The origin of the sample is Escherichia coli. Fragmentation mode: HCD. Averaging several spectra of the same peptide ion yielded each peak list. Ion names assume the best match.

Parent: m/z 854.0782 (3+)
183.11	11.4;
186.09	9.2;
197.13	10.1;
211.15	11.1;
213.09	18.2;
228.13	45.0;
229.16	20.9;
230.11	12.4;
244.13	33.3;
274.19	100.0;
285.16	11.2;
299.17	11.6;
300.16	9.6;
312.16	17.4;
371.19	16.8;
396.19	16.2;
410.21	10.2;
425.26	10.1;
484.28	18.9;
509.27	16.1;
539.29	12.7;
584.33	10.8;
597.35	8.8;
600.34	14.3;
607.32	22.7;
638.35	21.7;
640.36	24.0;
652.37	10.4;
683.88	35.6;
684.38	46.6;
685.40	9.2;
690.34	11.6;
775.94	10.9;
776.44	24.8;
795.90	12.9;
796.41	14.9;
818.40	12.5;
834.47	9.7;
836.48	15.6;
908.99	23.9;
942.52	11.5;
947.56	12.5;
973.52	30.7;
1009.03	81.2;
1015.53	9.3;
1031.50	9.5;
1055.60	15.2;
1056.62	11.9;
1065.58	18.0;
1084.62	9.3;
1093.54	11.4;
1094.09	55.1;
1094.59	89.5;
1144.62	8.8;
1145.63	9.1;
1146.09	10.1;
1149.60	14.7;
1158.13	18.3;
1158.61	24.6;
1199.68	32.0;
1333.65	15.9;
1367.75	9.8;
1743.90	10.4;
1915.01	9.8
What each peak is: [(690.34, "y7"), (818.40, "y8"), (1093.54, "y10")]
Interpretation: ELTFNTDFGDLTLFQQAQSGEAK (prob. 60%); or something unlisted (prob. 40%)